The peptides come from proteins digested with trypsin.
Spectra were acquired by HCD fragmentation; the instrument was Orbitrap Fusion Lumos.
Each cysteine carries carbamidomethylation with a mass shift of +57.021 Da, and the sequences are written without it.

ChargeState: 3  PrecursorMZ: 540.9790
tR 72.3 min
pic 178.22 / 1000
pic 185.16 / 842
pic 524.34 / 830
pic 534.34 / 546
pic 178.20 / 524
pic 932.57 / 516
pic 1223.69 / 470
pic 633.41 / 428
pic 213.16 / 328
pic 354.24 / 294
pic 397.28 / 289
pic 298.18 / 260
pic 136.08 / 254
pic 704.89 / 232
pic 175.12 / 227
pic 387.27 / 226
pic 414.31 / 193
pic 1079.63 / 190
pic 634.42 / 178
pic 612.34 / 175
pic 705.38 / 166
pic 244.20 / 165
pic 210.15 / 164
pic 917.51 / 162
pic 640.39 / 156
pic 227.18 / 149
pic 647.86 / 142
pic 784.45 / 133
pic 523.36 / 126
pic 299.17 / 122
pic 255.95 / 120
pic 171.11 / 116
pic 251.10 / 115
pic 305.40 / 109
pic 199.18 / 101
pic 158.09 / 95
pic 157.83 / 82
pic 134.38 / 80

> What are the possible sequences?
VLGQGSFGK[GG]VFLVR
Assignment confidence: firm, 99%
Alternatives: n/a

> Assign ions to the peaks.
175.12: y1, 387.27: y3, 534.34: y4, 633.41: y5, 932.57: y7, 1079.63: y8, 1223.69: y10, 612.34: y10 2+, 704.89: y12 2+, 213.16: b2, 158.09: y1-NH3, 185.16: a2, 171.11: LG internal, 299.17: LGQ internal

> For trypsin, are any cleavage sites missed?
No site was missed.

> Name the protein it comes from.
Ribosomal protein S6 kinase alpha-6 (RPS6KA6, Q9UK32), residues 78 to 91 (shared; other genes: 1).